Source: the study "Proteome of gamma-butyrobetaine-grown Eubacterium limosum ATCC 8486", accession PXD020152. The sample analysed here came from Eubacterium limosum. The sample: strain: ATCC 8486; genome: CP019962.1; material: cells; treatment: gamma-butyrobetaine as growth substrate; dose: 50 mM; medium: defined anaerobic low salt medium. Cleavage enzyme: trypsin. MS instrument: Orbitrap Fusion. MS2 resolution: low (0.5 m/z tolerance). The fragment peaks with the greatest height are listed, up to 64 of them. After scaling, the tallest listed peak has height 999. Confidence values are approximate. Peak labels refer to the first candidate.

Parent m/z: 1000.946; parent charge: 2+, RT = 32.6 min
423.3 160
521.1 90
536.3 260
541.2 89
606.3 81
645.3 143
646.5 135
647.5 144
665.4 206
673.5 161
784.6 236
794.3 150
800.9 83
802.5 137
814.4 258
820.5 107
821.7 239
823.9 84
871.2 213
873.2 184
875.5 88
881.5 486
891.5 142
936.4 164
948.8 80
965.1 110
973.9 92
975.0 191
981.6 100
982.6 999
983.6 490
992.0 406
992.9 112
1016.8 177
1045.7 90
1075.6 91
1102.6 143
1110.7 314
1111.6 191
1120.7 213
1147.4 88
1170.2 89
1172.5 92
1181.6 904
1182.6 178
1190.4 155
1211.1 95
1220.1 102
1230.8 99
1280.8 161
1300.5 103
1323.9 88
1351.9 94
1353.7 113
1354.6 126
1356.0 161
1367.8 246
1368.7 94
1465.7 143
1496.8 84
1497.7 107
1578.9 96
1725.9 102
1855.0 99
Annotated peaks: y3 +M(+15.99)EK = 423.3 | y4 +L = 536.3 | y5 +E = 665.4 | y6 +E = 794.3 | y7 +S = 881.5 | y8 +T = 982.6 | y9 +Q = 1110.7 | y10 +A = 1181.6 | y11 +V = 1280.8 | y12 +S = 1367.8 | y13 +E = 1496.8 | y14++ +M = 814.4 | y15++ +I = 871.2 | b7 = 820.5 | b8 +A = 891.5 | b10 +QT = 1120.7 | b13 +SEE = 1465.7 | b14 +L = 1578.9 | b15 +M(+15.99) = 1725.9 | y5-H2O = 647.5 | b7-H2O = 802.5 | b10-H2O = 1102.6 | a5 = 606.3 | b16 or y16-NH3 = 1855.0 | p-H2O++ = 992.0 | y8 isotope = 983.6 | y9 isotope = 1111.6 | y10 isotope = 1182.6 | y12 isotope = 1368.7
First choice: EMIMESVAQTSEELM(+15.99)EK (almost certain, 99%)
Share of listed intensity explained: 63%
Cleavages seen: 14 of 16
Precursor neutral mass: 1999.877 Da
Residues the ladder does not order: E1-M2, E16-K17